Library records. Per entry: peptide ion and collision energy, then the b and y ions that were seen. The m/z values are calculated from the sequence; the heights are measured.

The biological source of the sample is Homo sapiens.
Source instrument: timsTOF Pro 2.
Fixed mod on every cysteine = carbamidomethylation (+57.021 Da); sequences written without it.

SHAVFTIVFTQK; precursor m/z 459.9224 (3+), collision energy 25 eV
{622.356, 100%} (y(5))
{376.219, 85%} (y(3))
{542.272, 77%} (b(5))
{643.320, 67%} (b(6))
{756.404, 59%} (b(7))
{296.135, 57%} (b(3))
{523.287, 54%} (y(4))
{275.171, 46%} (y(2))

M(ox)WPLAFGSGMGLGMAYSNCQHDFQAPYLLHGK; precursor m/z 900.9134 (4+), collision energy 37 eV
{1039.481, 100%} (y(17)^2)
{615.296, 89%} (b(5))
{957.949, 80%} (y(16)^2)
{963.439, 74%} (b(9))
{334.122, 70%} (b(2))
{827.477, 69%} (y(7))
{1254.083, 68%} (y(22)^2)
{1264.585, 63%} (b(12))
{1169.031, 62%} (y(20)^2)
{341.193, 62%} (y(3))
{1075.000, 52%} (y(18)^2)
{544.259, 50%} (b(4))
{762.364, 37%} (b(6))
{898.515, 36%} (y(8))
{713.367, 35%} (y(12)^2)
{1094.480, 33%} (b(10))
{1321.607, 30%} (b(13))
{1319.604, 24%} (y(23)^2)
{1151.501, 20%} (b(11))

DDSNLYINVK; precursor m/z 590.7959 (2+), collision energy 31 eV
{636.372, 100%} (y(5))
{950.531, 86%} (y(8))
{749.456, 76%} (y(6))
{432.136, 67%} (b(4))
{863.499, 66%} (y(7))
{473.308, 65%} (y(4))
{708.284, 62%} (b(6))
{545.220, 42%} (b(5))
{360.224, 30%} (y(3))

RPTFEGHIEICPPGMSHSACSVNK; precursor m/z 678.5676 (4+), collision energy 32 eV
{469.746, 100%} (b(8)^2)
{534.267, 75%} (b(9)^2)
{905.424, 73%} (b(16)^2)
{413.204, 72%} (b(7)^2)
{861.908, 68%} (b(15)^2)
{589.258, 68%} (y(11)^2)
{688.341, 65%} (b(6))
{607.287, 62%} (y(5))
{1340.642, 59%} (b(11))
{590.809, 54%} (b(10)^2)
{447.256, 52%} (y(4))
{631.320, 51%} (b(5))
{825.400, 49%} (b(7))
{902.415, 46%} (y(8))
{765.356, 46%} (y(7))
{766.326, 45%} (y(14)^2)
{1371.614, 42%} (y(13))
{719.351, 39%} (b(12)^2)
{1274.562, 25%} (y(12))

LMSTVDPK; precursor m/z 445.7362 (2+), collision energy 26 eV
{458.261, 100%} (y(4))
{244.166, 93%} (y(2))
{647.307, 85%} (b(6))
{559.309, 74%} (y(5))
{777.381, 71%} (y(7))
{359.193, 69%} (y(3))
{646.341, 55%} (y(6))

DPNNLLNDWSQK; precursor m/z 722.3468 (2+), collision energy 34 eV
{890.437, 100%} (y(7))
{1003.521, 61%} (y(8))
{327.130, 53%} (b(3))
{781.384, 50%} (b(7))
{777.353, 49%} (y(6))
{896.411, 44%} (b(8))
{1117.564, 27%} (y(9))
{441.173, 17%} (b(4))

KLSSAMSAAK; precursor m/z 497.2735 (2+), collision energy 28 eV
{752.361, 100%} (y(8))
{705.360, 46%} (b(7))
{776.397, 46%} (b(8))
{665.329, 45%} (y(7))
{578.297, 37%} (y(6))
{865.445, 37%} (y(9))
{847.434, 32%} (b(9))

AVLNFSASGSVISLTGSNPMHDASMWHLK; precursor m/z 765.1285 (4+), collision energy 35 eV
{545.308, 100%} (b(5))
{934.463, 68%} (b(10))
{856.388, 62%} (y(15)^2)
{1124.531, 57%} (y(9))
{733.837, 55%} (y(12)^2)
{562.769, 54%} (y(9)^2)
{1178.065, 51%} (y(22)^2)
{777.353, 50%} (y(13)^2)
{398.240, 45%} (b(4))
{956.446, 43%} (y(17)^2)
{1012.988, 43%} (y(18)^2)
{805.864, 43%} (y(14)^2)
{397.256, 41%} (y(3))
{987.472, 36%} (y(8))
{676.816, 33%} (y(11)^2)
{703.377, 31%} (b(7))
{1033.531, 21%} (b(11))
{1233.647, 11%} (b(13))

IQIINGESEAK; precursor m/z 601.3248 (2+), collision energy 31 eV
{355.234, 100%} (b(3))
{960.500, 73%} (y(9))
{620.289, 72%} (y(6))
{847.416, 52%} (y(8))
{1055.537, 27%} (b(10))

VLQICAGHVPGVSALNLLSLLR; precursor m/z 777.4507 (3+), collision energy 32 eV
{488.319, 100%} (y(4))
{859.010, 94%} (y(17)^2)
{676.917, 86%} (y(13)^2)
{751.911, 86%} (b(15)^2)
{659.850, 80%} (b(13)^2)
{341.218, 79%} (b(3))
{550.345, 76%} (y(10)^2)
{401.287, 76%} (y(3))
{922.017, 71%} (b(18)^2)
{454.302, 70%} (b(4))
{471.311, 70%} (y(8)^2)
{828.530, 69%} (y(7))
{865.475, 61%} (b(17)^2)
{714.487, 60%} (y(6))
{566.800, 59%} (b(11)^2)
{695.369, 59%} (b(14)^2)
{1099.683, 55%} (y(10))
{1231.662, 55%} (b(12))
{941.614, 52%} (y(8))
{939.025, 51%} (y(18)^2)
{995.567, 49%} (y(19)^2)
{978.519, 47%} (b(9))
{1059.596, 47%} (y(20)^2)
{601.403, 45%} (y(5))
{1012.651, 42%} (y(9))
{879.451, 30%} (b(8))
{1352.826, 22%} (y(13))

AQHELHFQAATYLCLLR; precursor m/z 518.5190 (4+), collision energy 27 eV
{561.318, 100%} (y(4))
{617.802, 99%} (b(11)^2)
{531.759, 65%} (b(9)^2)
{755.875, 51%} (b(13)^2)
{337.162, 36%} (b(3))
{1133.549, 35%} (b(10))
{401.287, 27%} (y(3))
{674.402, 27%} (y(5))
{716.347, 26%} (b(6))